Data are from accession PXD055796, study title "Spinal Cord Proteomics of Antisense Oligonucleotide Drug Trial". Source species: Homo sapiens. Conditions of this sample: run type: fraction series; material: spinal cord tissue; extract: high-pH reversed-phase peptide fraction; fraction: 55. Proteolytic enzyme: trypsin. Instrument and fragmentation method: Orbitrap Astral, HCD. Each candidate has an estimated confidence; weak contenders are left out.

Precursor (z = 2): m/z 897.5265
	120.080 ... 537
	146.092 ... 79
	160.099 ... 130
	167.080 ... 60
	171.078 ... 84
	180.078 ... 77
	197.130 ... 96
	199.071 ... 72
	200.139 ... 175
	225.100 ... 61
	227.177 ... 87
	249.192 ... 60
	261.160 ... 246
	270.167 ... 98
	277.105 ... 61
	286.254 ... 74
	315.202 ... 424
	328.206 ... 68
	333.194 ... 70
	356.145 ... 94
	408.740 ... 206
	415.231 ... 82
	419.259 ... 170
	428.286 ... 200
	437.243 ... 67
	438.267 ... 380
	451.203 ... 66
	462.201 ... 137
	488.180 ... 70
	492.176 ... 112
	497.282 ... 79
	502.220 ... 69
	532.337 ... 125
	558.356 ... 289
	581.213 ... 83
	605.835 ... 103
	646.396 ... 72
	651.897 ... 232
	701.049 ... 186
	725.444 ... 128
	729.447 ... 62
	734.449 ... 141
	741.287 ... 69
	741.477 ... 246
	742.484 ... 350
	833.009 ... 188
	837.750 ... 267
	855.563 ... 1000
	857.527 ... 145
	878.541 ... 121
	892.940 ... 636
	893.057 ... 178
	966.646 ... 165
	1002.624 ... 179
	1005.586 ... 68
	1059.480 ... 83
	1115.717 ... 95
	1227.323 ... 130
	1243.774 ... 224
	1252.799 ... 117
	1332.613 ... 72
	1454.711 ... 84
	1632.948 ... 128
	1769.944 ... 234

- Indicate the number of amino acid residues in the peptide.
  The peptide has 13 residues.

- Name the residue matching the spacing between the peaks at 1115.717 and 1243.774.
  Delta = 128.057; match: glutamine (Q) (residue mass 128.059).

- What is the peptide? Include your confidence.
  [+304.2071]-NIPLLFLQNITGF
ID confidence: 99%

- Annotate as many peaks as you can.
  855.563 → b5
120.080 → F immonium
742.484 → b4
1243.774 → b8
1002.624 → b6
419.259 → b1
725.444 → b4-NH3
532.337 → b2
1115.717 → b7
437.243 → y4

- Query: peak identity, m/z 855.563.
  m/z 855.563 is b5: the first 5 residues (NIPLL), charge 1+.

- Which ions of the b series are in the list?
  b1, b2, b4, b5, b6, b7 and b8.

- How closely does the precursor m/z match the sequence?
  That is an error of -1.5 ppm, since the calculated m/z is 897.5279.